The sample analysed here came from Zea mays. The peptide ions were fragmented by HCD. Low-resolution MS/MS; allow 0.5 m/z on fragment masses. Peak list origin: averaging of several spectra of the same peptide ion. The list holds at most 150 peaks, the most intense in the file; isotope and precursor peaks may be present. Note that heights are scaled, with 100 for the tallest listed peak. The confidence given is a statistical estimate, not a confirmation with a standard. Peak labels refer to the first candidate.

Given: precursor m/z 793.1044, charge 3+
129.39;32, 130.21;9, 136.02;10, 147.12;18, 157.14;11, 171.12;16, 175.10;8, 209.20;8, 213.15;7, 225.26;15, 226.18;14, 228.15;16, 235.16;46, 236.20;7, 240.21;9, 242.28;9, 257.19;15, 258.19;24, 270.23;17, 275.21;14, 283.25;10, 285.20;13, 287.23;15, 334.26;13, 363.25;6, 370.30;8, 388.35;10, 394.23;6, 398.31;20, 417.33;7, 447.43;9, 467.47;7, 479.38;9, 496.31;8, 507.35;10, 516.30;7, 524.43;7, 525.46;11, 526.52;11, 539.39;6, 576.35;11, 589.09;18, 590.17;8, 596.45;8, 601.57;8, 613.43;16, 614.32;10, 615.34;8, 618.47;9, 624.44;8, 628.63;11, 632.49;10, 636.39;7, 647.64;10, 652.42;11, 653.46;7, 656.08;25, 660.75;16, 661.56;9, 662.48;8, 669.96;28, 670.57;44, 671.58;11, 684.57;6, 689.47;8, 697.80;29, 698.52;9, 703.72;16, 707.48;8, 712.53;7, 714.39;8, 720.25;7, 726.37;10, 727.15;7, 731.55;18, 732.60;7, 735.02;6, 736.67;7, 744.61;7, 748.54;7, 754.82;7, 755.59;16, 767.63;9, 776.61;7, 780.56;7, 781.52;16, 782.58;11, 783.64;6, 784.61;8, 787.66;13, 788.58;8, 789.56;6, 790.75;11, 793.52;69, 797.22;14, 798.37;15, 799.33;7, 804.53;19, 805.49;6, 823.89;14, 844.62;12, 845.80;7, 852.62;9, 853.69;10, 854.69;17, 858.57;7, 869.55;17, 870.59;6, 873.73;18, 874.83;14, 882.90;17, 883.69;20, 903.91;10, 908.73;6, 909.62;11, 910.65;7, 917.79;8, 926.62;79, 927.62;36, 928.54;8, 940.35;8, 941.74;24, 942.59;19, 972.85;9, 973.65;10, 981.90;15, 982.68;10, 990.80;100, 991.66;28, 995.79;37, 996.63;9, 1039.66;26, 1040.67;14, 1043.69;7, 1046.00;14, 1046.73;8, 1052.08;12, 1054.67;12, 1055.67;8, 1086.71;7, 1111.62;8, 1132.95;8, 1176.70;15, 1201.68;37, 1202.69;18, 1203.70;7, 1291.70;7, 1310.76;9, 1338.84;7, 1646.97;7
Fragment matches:
ion	m/z
y1 +K	147.12
y2 +Q	275.21
y3 +I	388.35
y4 +Q	516.30
y5 +P	613.43
y6 +G	670.57
y7 +Q	798.37
y8 +A	869.55
y9 +G	926.62
y10 +L	1039.66
y11 +H	1176.70
y11++	589.09
y12 +D	1291.70
y14++ +EL	767.63
y15 +I	1646.97
y15++	823.89
y16++ +V	873.73
y17+++ +H	628.63
y18++ +P	990.80
y19++ +Q	1054.67
y21++ +GV	1132.95
b2 +IG	171.12
b3 +V	270.23
b4 +Q	398.31
b6 +PH	632.49
b7 +V	731.55
b8 +I	844.62
b9 +E	973.65
b10 +L	1086.71
b11 +D	1201.68
b11++	601.57
b12 +H	1338.84
b12++	669.96
b13++ +L	726.37
b15++ +GA	790.75
b16++ +Q	854.69
b17++ +G	882.90
b19++ +PQ	995.79
b20++ +I	1052.08
y2-H2O	257.19
y2-NH3	258.19
y6-H2O	652.42
y7-H2O	780.56
b7-NH3	714.39
a3	242.28
y7-NH3 or b15-H2O++	781.52
y6 M+1	671.58
b7 M+1	732.60
y7 M+1	799.33
b8 M+1	845.80
y8 M+1	870.59
y9 M+1	927.62
y10 M+1	1040.67
b11 M+1	1202.69
Sequences that fit: {"IGVQPHVIELDHLGAQGPQIQK": "99%"}
Elemental formula: C106H173N31O31 | Monoisotopic mass: 2376.2914 Da | Share of listed intensity explained: 47% | Backbone bonds with an ion: 21 of 21